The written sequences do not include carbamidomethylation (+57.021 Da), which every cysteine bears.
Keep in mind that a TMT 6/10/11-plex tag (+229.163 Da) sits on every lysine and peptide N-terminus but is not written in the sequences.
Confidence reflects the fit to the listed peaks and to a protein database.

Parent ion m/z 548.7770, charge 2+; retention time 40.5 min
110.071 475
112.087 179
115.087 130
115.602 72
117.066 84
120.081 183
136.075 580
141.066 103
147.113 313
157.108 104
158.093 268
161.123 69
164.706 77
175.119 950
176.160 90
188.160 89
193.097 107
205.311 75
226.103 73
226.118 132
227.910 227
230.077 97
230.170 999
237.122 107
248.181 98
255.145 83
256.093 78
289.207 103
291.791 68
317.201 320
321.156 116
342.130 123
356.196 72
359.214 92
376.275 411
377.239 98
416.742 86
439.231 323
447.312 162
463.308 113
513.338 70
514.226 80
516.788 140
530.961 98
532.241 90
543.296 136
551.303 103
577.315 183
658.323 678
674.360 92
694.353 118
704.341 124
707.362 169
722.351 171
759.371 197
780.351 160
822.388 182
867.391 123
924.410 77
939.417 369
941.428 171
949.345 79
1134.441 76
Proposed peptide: SPEDTYR, 0.90
Mods: only the fixed ones
Formula: C44[13C]4H74N11[15N]O17
Calculated mass: 1095.5399 Da
Error: -0.5 ppm
Explained intensity: 45%
Neutral mass: 1095.539 Da
Fragment assignments:
ion	m/z
y(1)	175.119
y(3)	439.231
y(6)	780.351
b(1)	317.201
b(3)	543.296
b(4)	658.323
b(5)	759.371
y(1)-H2O	157.108
y(1)-NH3	158.093
y(2)-NH3	321.156
a(1)	289.207
internal-PED	342.130
imm. R-NH3	112.087
imm. Y	136.075
tag ion	230.170

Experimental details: The specimen is from Homo sapiens. Sample details: strain: HEK293; material: cell lysate; treatment: anti-myc co-immunoprecipitation (PMP22 bait); extract: anti-myc immunoprecipitate; method: TMT 6-plex, MudPIT LC-MS/MS. Peptides were produced with trypsin as the protease. Ion dissociation was performed by HCD.